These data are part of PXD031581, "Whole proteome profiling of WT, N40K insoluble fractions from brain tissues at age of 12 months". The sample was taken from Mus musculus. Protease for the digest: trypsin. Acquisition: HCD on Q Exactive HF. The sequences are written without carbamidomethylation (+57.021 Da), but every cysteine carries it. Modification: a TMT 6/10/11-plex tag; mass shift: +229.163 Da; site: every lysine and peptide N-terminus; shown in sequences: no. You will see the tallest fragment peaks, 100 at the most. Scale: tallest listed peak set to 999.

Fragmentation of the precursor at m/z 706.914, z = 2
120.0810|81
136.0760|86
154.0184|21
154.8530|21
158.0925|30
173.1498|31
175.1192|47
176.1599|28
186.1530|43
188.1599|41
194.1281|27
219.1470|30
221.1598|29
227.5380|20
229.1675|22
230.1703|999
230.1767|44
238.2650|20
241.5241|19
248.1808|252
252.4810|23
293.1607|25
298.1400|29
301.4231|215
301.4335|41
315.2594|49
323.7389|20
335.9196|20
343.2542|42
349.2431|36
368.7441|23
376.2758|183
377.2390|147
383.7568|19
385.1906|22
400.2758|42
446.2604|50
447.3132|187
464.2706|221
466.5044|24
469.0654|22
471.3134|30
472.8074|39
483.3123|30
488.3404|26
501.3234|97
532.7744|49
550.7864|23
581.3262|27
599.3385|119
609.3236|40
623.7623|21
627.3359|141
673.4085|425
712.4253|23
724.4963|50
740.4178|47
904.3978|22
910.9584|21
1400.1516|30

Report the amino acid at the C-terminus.
Lysine, written K.

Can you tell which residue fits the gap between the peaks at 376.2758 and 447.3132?
The gap is 71.0374, which matches alanine (A), residue mass 71.0371.

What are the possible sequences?
  FSYIPEAK (near certain, 98%)

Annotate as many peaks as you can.
120.0810 imm(F), 136.0760 imm(Y), 230.1703 tag ion, 298.1400 int. PEA, 349.2431 a1, 376.2758 y1, 377.2390 b1, 446.2604 b2-H2O, 447.3132 y2, 464.2706 b2, 599.3385 a3, 609.3236 b3-H2O, 627.3359 b3, 673.4085 y4, 712.4253 a4, 740.4178 b4

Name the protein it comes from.
Glutamate receptor ionotropic, NMDA 2A (Grin2a, P35436), residues 310 to 317.

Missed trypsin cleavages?
Zero.

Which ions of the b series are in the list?
b1, b2, b3 and b4.

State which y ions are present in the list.
y1, y2 and y4.